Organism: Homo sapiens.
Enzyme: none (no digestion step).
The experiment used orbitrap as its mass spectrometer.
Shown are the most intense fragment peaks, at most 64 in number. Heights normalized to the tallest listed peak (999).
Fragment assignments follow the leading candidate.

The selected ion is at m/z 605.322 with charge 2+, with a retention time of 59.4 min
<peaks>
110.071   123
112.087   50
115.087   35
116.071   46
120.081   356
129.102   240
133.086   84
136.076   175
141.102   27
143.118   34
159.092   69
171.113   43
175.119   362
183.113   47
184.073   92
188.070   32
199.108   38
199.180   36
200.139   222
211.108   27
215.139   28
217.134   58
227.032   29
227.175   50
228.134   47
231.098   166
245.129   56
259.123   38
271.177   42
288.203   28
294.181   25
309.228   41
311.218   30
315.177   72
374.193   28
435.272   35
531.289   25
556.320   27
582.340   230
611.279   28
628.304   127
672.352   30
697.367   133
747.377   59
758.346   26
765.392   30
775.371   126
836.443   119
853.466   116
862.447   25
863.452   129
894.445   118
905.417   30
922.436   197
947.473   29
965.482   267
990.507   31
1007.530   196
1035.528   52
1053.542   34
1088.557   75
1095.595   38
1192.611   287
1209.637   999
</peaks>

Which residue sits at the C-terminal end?
Residue: arginine (R).

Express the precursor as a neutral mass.
1208.629 Da, obtained as 2 × (m/z − 1.00728).

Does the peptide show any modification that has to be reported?
The answer is no.

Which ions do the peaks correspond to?
| m/z | ion |
|---|---|
| 175.12 | y1 |
| 288.20 | y2 |
| 435.27 | y3 |
| 582.34 | y4 |
| 697.37 | y5 |
| 853.47 | y6 |
| 1095.60 | y8 |
| 228.13 | b2 |
| 628.30 | b5 |
| 775.37 | b6 |
| 922.44 | b7 |
| 1035.53 | b8 |
| 271.18 | y2-NH3 |
| 836.44 | y6-NH3 |
| 965.48 | y7-NH3 |
| 211.11 | b2-NH3 |
| 611.28 | b5-NH3 |
| 758.35 | b6-NH3 |
| 905.42 | b7-NH3 |
| 200.14 | a2 |
| 747.38 | a6 |
| 894.45 | a7 |
| 1007.53 | a8 |
| 1209.64 | parent |
| 112.09 | immonium R-NH3 |
| 120.08 | immonium F |

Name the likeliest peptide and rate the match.
NLERDFFLR (prob. 0.99)

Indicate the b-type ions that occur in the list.
b2, b5, b6, b7 and b8.

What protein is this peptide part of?
La-related protein 1B (LARP1B, Q659C4), residues 231 to 239; the same sequence is also encoded elsewhere (other genes: 1).